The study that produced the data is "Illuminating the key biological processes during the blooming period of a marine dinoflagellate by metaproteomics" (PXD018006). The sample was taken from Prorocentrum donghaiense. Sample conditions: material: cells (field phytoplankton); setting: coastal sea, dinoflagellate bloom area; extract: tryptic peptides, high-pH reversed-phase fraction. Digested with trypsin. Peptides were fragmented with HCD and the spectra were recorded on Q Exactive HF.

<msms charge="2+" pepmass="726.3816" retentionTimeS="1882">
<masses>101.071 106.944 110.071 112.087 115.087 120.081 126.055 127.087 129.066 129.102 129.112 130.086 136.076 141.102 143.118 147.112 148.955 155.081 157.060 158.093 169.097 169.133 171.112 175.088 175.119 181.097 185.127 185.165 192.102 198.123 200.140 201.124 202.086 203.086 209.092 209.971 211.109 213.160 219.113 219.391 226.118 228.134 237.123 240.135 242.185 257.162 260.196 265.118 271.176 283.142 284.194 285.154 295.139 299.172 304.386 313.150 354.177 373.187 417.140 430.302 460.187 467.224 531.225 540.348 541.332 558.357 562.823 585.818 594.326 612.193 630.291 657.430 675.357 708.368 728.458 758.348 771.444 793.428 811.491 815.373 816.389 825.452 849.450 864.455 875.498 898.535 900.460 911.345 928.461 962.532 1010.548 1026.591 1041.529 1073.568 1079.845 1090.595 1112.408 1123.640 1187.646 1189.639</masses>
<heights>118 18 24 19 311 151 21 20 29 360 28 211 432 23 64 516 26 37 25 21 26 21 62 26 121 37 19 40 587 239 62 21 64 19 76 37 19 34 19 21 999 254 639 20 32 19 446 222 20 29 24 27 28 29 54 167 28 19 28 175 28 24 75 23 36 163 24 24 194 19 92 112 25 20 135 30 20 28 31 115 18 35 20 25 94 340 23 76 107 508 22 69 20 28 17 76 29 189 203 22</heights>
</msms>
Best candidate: YTPQSMSVQGILK
Confidence: 99%
Stretches of unproven order: Y1-T2, M6-S7, G10-I11
Annotation: y1 +K 147.112; y2 +L 260.196; y4 +GI 430.302; y5 +Q 558.357; y6 +V 657.430; y8 +MS 875.498; y9 +S 962.532; y10 +Q 1090.595; y11 +P 1187.646; y11^2 594.326; b2 +YT 265.118; y1-H2O 129.102; y1-NH3 130.086; y2-H2O 242.185; y5-NH3 541.332; y10-NH3 1073.568; y11-NH3^2 585.818; a2 237.123; internal VQG 285.154; internal PQS-H2O 295.139; internal QGI 299.172; internal PQS 313.150; internal PQSMS 531.225; internal PQSMSV 630.291; imm Q 101.071; imm Y 136.076